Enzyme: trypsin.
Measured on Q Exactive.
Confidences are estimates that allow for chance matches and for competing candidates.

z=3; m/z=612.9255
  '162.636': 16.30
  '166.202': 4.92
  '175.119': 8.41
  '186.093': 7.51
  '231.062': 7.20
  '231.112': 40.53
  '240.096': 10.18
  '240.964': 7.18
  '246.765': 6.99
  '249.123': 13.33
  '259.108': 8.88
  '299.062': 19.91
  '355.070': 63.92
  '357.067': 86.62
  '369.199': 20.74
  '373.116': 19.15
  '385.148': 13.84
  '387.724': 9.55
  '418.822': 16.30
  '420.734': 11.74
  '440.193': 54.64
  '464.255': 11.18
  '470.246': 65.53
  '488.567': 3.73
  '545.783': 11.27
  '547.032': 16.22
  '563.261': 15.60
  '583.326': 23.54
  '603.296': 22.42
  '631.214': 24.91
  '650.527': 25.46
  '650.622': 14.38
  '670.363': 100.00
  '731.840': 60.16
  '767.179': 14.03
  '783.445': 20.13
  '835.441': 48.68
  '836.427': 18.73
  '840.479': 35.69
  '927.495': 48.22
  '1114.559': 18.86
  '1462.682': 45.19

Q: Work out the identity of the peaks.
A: {"y1+ +R": 175.119, "y3+ +HG": 369.199, "y4+ +T": 470.246, "y5+ +L": 583.326, "y6+ +S": 670.363, "y7+ +L": 783.445, "y8+ +G": 840.479, "y8++": 420.734, "y9+ +S": 927.495, "y9++": 464.255, "y10++ +Y": 545.783, "y11++ +D": 603.296, "y14-H3PO4+": 1462.682, "y14-H3PO4++": 731.840, "b2-H2O+": 259.108, "a2+": 249.123}

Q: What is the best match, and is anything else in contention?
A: EFGS(+79.97)MDYSGLSLTHGR (confidence 0.99)

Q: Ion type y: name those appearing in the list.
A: y1, y3, y4, y5, y6, y7, y8, y9, y10 and y11.